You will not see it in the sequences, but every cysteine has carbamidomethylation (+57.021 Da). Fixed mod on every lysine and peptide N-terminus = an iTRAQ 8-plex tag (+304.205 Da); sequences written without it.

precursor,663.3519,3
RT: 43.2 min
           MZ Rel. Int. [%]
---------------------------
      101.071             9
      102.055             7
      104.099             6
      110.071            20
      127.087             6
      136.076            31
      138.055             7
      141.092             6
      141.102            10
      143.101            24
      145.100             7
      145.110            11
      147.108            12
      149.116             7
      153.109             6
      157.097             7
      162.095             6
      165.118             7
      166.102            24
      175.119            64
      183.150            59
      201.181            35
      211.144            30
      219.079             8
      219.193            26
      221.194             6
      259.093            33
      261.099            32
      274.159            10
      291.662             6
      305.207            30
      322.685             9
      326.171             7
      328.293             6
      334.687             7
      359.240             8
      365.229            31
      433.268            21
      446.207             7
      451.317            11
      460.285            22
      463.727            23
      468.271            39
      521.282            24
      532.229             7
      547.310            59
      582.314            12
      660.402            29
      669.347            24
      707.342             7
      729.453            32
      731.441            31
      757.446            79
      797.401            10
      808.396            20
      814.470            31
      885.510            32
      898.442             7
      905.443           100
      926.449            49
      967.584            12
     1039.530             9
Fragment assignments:
* 175.119 = y1
* 359.240 = y3
* 460.285 = y4
* 660.402 = y6
* 731.441 = y7
* 468.271 = b1
* 582.314 = b2
* 669.347 = b3
* 797.401 = b4
* 926.449 = b5
* 1039.530 = b6
* 814.470 = y8-CH4SO
* 885.510 = y9-CH4SO
* 101.071 = imm(Q)
* 102.055 = imm(E)
* 136.076 = imm(Y)
Best hit: YNSQEIAM(ox)ATVTALR (confident)
Modified residues: oxidation on M8
Chemical formula: C78[13C]7H142N23[15N]O28S
Calculated monoisotopic mass: 1987.0351 Da
Precursor mass error: -0.6 ppm
Share of listed intensity explained: 31%
Bond coverage: 11 of 14
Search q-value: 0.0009
Taxon: Ctenopharyngodon idella
Stretches of unproven order: A7-M8, T10-V11, A13-L14

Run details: Protease for the digest: trypsin. Note that the instrument was Q Exactive.